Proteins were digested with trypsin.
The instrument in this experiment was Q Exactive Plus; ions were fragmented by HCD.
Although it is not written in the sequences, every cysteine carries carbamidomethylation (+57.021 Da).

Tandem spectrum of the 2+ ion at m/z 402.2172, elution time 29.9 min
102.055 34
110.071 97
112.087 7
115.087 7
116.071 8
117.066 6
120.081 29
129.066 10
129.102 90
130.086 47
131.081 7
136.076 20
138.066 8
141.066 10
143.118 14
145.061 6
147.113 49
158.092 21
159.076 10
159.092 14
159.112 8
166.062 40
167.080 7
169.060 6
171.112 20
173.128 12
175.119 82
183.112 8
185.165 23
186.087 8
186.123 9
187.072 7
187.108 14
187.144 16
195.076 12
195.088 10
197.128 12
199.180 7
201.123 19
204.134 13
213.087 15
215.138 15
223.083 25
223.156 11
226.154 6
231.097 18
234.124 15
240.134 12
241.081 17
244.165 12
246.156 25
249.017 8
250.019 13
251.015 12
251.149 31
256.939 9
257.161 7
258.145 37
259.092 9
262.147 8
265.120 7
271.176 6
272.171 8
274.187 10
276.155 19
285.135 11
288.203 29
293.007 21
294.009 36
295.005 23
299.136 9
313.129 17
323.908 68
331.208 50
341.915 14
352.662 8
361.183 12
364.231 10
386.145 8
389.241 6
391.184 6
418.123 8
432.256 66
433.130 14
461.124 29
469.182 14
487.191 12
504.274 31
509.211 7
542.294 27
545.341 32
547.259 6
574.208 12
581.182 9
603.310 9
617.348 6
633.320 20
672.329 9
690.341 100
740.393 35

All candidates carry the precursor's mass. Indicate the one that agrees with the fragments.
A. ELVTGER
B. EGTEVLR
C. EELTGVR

EELTGVR, labeled C. Count of matched b and y ions: 2 for A, 3 for B and 6 for C.

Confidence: 98%
Assignments: a1 102.055 | immonium R-NH3 112.087 | y1-NH3 158.092 | y1 175.119 | a2 231.097 | b2-H2O 241.081 | y2-NH3 257.161 | b2 259.092 | y2 274.187 | y3 331.208 | y4 432.256 | y5 545.341